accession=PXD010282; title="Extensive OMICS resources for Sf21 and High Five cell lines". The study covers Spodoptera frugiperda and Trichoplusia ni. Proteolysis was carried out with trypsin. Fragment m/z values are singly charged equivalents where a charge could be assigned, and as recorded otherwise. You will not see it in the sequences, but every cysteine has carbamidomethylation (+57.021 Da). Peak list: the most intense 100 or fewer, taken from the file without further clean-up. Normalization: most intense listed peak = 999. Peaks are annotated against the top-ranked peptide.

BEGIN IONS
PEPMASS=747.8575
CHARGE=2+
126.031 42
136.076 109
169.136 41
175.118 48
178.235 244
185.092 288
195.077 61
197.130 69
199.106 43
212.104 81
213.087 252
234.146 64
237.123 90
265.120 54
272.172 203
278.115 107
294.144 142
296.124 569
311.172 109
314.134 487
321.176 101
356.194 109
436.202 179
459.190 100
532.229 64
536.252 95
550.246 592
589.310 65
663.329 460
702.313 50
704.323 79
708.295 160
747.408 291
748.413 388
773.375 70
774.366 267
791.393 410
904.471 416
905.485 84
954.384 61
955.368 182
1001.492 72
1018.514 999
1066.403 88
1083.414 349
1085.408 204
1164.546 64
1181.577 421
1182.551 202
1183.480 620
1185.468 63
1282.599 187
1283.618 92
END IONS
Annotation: 234.146 = y2 +SK, 321.176 = y3 +S, 436.202 = y4 +D, 550.246 = y5 +N, 663.329 = y6 +I, 791.393 = y7 +Q, 904.471 = y8 +L, 1018.514 = y9 +N, 1181.577 = y10 +Y, 213.087 = b2 +DP, 314.134 = b3 +T, 704.323 = b6 +YNL, 532.229 = y5-H2O, 773.375 = y7-H2O, 774.366 = y7-NH3, 1001.492 = y9-NH3, 1164.546 = y10-NH3, 195.077 = b2-H2O, 296.124 = b3-H2O, 459.190 = b4-H2O, 185.092 = a2, 199.106 = int. PT, 237.123 = int. TY-CO, 265.120 = int. TY, 278.115 = int. YN, 356.194 = int. NLQ, 136.076 = immonium Y
Possible peptides:
#1 DPTYNLQINDSSK: very high, 99%
PTMs: none | Chemical formula: C63H99N17O25 | Precursor mass error: +0.4 ppm | Matched intensity: 61% | Protein: Nuclear receptor-binding factor 2-like (LOC113497983, A0A7E5VZW8) | Position in protein: 92-104 | Precursor neutral mass: 1493.700 Da | Residues the ladder does not order: D1-P2, S12-K13